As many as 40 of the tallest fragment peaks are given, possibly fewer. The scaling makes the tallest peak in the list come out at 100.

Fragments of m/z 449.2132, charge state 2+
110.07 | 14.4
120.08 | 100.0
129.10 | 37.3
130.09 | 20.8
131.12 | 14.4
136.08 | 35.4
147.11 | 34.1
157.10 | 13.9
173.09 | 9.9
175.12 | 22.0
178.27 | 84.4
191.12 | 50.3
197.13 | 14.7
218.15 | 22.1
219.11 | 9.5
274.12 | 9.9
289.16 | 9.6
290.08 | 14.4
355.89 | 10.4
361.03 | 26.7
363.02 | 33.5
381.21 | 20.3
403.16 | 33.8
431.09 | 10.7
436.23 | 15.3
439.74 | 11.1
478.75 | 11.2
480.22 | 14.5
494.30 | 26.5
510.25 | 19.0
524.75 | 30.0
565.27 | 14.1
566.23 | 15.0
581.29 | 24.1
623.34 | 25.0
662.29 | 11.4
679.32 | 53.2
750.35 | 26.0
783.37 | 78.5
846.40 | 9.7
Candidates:
* FANEFNR, 99%
Chemical formula: C40H56N12O12 | Calculated mass: 896.4141 Da | Precursor mass error: -2.5 ppm | Intensity explained: 30% | Backbone bonds with an ion: 6 of 6 | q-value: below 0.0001 | Protein match: Receptor interacting serine/threonine kinase 1 (RIPK1, A0A8I5NJE1) | Position in protein: 784-790 | Residues the ladder does not order: none
What each peak is:
immonium F: 120.08
y1: 175.12
a2: 191.12
b2: 219.11
y2: 289.16
y3: 436.23
y4: 565.27
y5-17: 662.29
y5: 679.32
y6: 750.35
Another precursor seems to contribute: IC[Carbamidomethyl]ELYAK/2 at m/z 448.73, with y1 147.11, y2 218.15, b2 274.12, y3 381.21, b3 403.16, y4 494.30, y5 623.34, y6 783.37

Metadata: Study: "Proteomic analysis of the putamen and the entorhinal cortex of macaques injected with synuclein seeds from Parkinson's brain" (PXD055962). The sample: organism: Papio (baboon). The proteins were cleaved with trypsin. Fragment spectra were generated by HCD and measured on Orbitrap Fusion Lumos.